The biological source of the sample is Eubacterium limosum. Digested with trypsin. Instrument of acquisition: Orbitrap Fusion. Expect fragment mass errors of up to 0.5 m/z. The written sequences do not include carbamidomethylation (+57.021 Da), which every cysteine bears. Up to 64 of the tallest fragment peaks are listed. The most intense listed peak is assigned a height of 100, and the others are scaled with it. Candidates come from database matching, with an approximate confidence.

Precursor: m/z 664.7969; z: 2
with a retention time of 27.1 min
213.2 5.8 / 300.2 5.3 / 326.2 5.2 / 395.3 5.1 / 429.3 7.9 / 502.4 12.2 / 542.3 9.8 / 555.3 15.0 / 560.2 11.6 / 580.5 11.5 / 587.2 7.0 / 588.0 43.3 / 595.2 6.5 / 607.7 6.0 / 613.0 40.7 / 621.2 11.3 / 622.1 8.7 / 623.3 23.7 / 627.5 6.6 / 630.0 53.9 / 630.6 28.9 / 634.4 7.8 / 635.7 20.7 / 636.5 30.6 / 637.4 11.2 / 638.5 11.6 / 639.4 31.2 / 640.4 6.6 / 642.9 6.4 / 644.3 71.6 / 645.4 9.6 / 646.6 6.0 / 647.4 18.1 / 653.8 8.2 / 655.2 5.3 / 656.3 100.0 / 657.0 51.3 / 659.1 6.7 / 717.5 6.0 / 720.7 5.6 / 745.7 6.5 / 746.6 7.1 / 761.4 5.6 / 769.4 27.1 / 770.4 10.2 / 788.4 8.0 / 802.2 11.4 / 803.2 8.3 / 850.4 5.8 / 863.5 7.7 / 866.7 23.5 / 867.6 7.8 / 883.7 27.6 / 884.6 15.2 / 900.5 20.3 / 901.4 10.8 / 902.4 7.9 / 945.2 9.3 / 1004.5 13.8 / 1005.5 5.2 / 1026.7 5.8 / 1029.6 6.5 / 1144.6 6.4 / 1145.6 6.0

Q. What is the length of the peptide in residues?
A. Length: 11 residues.

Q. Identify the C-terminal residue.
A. K (lysine).

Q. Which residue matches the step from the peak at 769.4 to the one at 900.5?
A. For a gap of 131.1, the match is methionine (M), with residue mass 131.0.

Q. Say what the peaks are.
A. y3 +TFK at 395.3; y4 +C at 555.3; y6 +IT at 769.4; y7 +M at 900.5; y8 +E at 1029.6; y9 +D at 1144.6; y10^2 +P at 621.2; b3 +SPD at 300.2; b4 +E at 429.3; b5 +M at 560.2; b5-18 at 542.3; y6 iso1 at 770.4; y7 iso1 at 901.4

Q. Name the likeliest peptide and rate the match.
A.
* SPDEMITCTFK (99%)

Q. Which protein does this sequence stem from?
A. UPF0246 protein PTZ04_15575 (yaaA, A0ABT5URV1), residues 175 to 185 (shared; other genes: 2).

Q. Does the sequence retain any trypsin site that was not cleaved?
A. No.

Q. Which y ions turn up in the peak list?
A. y3, y4, y6, y7, y8, y9 and y10.

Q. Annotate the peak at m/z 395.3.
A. The peak at m/z 395.3 comes from y3, that is, the last 3 residues (TFK), charge 1+.